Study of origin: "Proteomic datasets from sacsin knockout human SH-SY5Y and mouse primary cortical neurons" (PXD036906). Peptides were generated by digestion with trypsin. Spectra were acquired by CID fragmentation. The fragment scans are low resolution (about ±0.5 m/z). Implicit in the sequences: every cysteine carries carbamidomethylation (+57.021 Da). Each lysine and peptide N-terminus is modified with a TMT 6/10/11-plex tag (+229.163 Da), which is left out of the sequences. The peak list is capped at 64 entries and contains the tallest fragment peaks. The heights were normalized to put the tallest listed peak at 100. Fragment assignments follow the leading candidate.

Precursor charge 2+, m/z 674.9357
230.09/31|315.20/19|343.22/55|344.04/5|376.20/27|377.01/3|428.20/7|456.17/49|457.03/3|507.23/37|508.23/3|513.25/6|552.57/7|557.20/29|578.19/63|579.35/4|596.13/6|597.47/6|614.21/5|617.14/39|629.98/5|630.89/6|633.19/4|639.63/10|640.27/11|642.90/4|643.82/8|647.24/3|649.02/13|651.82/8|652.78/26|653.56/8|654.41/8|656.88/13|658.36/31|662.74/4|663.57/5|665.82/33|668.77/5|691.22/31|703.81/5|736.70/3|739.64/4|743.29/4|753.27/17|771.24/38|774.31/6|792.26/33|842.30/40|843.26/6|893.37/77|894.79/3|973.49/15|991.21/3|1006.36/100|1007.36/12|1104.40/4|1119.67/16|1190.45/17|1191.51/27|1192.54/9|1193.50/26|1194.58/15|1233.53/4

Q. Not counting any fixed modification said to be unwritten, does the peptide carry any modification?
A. No, none to report.

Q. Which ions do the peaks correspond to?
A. 315.20 is a1, 343.22 is b1, 376.20 is y1, 377.01 is y1 M+1, 428.20 is a2, 456.17 is b2, 457.03 is b2 M+1, 507.23 is y2, 508.23 is y2 M+1, 557.20 is b3, 578.19 is y3, 579.35 is y3 M+1, 640.27 is b4-H2O, 658.36 is b4, 665.82 is precursor-H2O^2+, 691.22 is y4, 743.29 is a5, 753.27 is b5-H2O, 771.24 is b5, 774.31 is y5-H2O, 792.26 is y5, 842.30 is b6, 843.26 is b6 M+1, 893.37 is y6, 973.49 is b7, 1006.36 is y7, 1007.36 is y7 M+1

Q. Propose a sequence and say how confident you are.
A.
1. IITTLAMK: firm

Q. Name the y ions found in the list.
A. y1, y2, y3, y4, y5, y6 and y7.

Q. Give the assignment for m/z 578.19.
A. The peak at m/z 578.19 is the ion y3, which here means the last 3 residues (AMK), charge 1+.